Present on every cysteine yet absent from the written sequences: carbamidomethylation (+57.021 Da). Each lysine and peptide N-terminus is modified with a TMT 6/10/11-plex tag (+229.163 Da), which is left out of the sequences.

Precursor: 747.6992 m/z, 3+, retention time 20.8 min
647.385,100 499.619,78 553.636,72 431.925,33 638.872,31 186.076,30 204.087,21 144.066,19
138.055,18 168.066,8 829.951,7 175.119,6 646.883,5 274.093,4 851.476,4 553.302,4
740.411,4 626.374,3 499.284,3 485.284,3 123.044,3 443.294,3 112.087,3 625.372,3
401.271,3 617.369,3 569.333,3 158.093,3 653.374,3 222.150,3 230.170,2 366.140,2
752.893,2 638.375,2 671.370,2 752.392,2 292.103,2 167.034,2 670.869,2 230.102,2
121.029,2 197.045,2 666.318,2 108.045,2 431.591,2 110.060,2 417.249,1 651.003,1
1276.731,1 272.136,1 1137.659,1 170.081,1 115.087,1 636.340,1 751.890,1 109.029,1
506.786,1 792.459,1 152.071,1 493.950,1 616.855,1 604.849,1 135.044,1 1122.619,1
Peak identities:
| m/z | ion |
|---|---|
| 175.119 | y1 +R |
| 485.284 | y5 |
| 653.374 | y7 +PA |
| 851.476 | y9 +PT |
| 443.294 | b2 +GR |
| 222.150 | b2²⁺ |
| 158.093 | y1-NH3 |
| 272.136 | y3-NH3 |
| 792.459 | b6-NH3 |
| 138.055 | HexNAc fragment |
| 144.066 | HexNAc fragment |
| 168.066 | HexNAc-2H2O |
| 186.076 | HexNAc-H2O |
| 204.087 | HexNAc |
| 274.093 | NeuAc-H2O |
| 292.103 | NeuAc |
| 366.140 | HexHexNAc |
| 431.925 | Y0³⁺ |
| 499.619 | Y1³⁺ |
| 647.385 | Y0²⁺ |
| 112.087 | imm. R-NH3 |
| 230.170 | whole tag |
Top candidate: GRPT(+947.32)PAPVGGR
Match probability: 90%
Next best: none in contention
Modifications: O-linked sugar of composition HexNAc1Hex1NeuAc2 on T4 | Calculated monoisotopic mass: 2240.0746 Da | Explained intensity: 65% | Backbone bonds with an ion: 4 of 10 | Source protein: Fibrinogen beta chain (fgb, I3K9D6) | Residues: 93-103

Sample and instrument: Source organism: Oreochromis niloticus niloticus. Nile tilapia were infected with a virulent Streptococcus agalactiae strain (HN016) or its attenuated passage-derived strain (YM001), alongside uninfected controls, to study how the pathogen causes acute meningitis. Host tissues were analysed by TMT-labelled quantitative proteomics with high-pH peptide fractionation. Recorded for this sample: fraction: 5. Proteins were cut into peptides with trypsin. The measurements used Q Exactive as the mass spectrometer and HCD for fragmentation.